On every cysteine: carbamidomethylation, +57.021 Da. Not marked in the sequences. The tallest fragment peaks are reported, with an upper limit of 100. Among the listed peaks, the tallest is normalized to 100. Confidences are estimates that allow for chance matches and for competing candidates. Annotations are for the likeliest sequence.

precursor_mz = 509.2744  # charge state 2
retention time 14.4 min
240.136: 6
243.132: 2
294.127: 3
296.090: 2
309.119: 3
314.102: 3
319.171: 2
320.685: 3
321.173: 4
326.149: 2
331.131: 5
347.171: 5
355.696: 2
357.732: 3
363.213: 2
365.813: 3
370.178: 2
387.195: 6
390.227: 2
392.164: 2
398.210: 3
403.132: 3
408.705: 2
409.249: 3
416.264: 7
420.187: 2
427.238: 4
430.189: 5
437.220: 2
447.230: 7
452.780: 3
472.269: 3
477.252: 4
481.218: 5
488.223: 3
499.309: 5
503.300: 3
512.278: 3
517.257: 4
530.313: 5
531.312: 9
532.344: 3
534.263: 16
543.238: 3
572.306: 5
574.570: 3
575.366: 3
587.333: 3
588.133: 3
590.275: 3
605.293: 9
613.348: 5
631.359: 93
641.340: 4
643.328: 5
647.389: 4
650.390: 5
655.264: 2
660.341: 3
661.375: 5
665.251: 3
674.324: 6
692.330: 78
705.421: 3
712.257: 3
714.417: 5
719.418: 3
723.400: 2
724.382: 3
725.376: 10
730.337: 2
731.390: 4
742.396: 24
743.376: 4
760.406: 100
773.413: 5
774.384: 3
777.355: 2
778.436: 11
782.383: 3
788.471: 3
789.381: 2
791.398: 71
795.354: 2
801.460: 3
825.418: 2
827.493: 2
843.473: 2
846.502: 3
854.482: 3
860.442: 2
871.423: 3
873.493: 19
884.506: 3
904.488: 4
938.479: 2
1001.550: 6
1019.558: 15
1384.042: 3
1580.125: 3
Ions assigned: b3-H2O (240.14), b4 (387.20), y3 (416.26), y4 (530.31), y5-H2O (613.35), y5 (631.36), b7 (730.34), y6-H2O (742.40), y6-NH3 (743.38), y6 (760.41), b8-H2O (825.42), y7 (873.49)
Best match: GSLETNQLR
Confidence: confident
Next best: none in contention
Mods: none
Calculated mass: 1016.5251 Da
Explained intensity: 36%
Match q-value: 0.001
Source protein: Rap guanine nucleotide exchange factor (GEF) 6 (Rapgef6, Q5NCJ1)
Position in protein: 1434-1442

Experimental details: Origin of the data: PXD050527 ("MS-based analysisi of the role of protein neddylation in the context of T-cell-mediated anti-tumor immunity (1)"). The sample is from Mus musculus. The sample: extract: SDS-PAGE lane, in-gel tryptic digest. Digestion enzyme: trypsin. Spectra were acquired on timsTOF Pro.